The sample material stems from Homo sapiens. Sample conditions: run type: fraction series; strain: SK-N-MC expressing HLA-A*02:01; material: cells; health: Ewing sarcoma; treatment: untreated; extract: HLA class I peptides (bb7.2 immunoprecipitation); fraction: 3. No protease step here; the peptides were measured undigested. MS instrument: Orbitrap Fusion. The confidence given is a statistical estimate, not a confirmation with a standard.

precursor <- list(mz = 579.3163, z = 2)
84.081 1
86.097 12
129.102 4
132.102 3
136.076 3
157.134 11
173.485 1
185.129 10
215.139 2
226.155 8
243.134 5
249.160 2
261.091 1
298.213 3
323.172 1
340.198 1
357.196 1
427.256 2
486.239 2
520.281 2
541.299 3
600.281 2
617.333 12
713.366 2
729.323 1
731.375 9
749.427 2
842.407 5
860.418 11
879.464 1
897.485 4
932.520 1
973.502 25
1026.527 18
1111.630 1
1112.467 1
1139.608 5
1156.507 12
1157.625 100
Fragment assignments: {"y1 +L": 132.102, "y4 +KME": 520.281, "y5 +P": 617.333, "y6 +N": 731.375, "y7 +E": 860.418, "y8 +L": 973.502, "b2 +AL": 185.129, "b3 +L": 298.213, "b4 +E": 427.256, "b5 +N": 541.299, "b8 +PKM": 897.485, "b9 +E": 1026.527, "y2-H2O": 243.134, "y6-H2O": 713.366, "y7-H2O": 842.407, "b7-NH3": 749.427, "a2": 157.134, "precursor": 1157.625, "internal PK": 226.155, "internal ME": 261.091, "internal NPK": 340.198, "internal PKM": 357.196, "internal PKME": 486.239, "immonium K-NH3": 84.081, "immonium L/I": 86.097}
Peptide candidates:
  ALLENPKMEL | confident
Theoretical neutral mass: 1156.6162 Da
Precursor error: +1.6 ppm
Cleavages seen: 7 of 9